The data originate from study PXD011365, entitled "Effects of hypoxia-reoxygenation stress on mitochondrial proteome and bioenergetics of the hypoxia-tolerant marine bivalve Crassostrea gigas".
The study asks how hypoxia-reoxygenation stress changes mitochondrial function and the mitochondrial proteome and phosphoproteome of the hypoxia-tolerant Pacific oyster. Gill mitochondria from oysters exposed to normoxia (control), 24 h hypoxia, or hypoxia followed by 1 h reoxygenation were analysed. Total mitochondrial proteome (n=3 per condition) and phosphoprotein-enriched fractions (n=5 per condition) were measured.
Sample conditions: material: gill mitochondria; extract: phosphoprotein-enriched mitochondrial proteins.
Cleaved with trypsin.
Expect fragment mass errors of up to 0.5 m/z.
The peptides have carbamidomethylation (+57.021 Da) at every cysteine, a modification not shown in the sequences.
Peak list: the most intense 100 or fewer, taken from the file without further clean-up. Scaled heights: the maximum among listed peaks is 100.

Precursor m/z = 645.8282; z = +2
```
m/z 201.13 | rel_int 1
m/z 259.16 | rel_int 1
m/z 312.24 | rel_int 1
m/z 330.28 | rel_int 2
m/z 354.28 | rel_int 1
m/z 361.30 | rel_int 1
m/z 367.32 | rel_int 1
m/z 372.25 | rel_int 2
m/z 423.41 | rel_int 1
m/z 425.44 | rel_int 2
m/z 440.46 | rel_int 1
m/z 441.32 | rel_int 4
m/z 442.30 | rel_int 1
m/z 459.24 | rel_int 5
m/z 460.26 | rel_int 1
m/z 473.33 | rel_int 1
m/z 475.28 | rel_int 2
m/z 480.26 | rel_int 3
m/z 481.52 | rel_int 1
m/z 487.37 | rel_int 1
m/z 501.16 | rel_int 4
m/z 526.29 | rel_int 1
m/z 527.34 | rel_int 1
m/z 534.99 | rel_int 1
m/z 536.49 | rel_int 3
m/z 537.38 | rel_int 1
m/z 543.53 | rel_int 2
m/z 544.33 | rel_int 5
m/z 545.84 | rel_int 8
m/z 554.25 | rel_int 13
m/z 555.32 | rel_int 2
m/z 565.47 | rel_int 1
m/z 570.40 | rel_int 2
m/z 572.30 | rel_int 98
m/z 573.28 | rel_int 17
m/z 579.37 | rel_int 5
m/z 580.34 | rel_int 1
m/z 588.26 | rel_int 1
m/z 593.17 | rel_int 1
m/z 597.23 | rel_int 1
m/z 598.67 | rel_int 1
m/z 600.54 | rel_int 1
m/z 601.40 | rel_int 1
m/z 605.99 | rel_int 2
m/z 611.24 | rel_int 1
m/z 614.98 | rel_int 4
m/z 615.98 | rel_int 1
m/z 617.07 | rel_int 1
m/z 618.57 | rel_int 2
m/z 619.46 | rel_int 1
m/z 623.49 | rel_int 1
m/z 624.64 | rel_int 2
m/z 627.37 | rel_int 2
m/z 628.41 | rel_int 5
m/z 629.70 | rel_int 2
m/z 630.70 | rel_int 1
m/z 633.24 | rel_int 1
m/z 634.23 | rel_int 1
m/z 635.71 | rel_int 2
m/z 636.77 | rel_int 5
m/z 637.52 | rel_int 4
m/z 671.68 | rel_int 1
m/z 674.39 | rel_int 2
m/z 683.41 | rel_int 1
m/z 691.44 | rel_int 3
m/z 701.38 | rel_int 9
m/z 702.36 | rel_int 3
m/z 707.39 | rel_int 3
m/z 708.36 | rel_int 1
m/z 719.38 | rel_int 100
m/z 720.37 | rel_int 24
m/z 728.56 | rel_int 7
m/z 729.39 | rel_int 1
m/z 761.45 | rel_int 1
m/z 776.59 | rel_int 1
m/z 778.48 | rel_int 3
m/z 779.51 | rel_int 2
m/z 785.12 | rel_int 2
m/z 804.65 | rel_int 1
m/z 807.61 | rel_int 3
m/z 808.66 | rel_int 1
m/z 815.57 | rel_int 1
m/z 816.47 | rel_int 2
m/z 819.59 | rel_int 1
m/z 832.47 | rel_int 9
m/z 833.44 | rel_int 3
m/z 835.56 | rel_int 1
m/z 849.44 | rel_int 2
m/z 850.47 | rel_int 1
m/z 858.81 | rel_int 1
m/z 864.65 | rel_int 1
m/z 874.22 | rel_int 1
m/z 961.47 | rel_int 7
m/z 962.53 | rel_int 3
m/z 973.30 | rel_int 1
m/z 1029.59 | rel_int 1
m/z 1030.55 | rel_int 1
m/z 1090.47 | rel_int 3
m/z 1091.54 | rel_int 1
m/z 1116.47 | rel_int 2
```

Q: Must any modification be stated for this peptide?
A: Nope.

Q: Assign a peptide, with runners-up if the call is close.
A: SLEELFPNWR, near certain

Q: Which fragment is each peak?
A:
475.28 y3
719.38 y5
832.47 y6
961.47 y7
1090.47 y8
545.84 y8^2+
330.28 b3
459.24 b4
816.47 b7
441.32 b4-H2O
701.38 b6-H2O
544.33 a5
691.44 a6
554.25 b5-H2O or y4-H2O
572.30 y4 or b5
442.30 b4-H2O isotope
460.26 b4 isotope
720.37 y5 isotope
833.44 y6 isotope
962.53 y7 isotope
1091.54 y8 isotope

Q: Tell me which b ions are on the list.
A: b3, b4 and b7.

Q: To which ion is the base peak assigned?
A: The peak at m/z 719.38 is the ion y5, which here means the last 5 residues (FPNWR), charge 1+.